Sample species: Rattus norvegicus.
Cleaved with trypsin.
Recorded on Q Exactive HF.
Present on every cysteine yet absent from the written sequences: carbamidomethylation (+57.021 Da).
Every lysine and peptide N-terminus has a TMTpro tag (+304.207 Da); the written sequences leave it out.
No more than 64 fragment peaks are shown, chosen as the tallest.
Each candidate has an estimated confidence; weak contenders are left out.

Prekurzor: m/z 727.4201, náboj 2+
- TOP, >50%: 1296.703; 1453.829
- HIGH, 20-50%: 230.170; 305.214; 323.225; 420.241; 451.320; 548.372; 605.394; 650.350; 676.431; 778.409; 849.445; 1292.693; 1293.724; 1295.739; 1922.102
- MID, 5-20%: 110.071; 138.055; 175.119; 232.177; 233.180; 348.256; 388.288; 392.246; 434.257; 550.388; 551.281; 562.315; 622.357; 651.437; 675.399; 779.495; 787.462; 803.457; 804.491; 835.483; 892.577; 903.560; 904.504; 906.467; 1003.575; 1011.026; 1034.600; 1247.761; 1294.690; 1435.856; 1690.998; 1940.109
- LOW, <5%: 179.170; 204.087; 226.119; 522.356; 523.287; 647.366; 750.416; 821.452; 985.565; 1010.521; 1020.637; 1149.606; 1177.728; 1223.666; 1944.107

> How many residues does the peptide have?
Residues: 8.

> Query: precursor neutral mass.
From (m/z − 1.00728) × 2 we get 1452.826 Da.

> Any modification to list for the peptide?
The answer is no.

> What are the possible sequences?
* DMVQAGPK | 0.99

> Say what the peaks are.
{"internal-AGP": 226.119, "intact tag": 305.214, "a1": 392.246, "b1": 420.241, "y1": 451.320, "a2": 523.287, "y2": 548.372, "b2": 551.281, "y3": 605.394, "a3": 622.357, "b3": 650.350, "y4": 676.431, "a4": 750.416, "b4": 778.409, "y5-NH3": 787.462, "y5": 804.491, "a5": 821.452, "b5": 849.445, "y6": 903.560, "b6": 906.467, "y7": 1034.600, "precursor": 1453.829}

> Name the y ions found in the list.
y1, y2, y3, y4, y5, y6 and y7.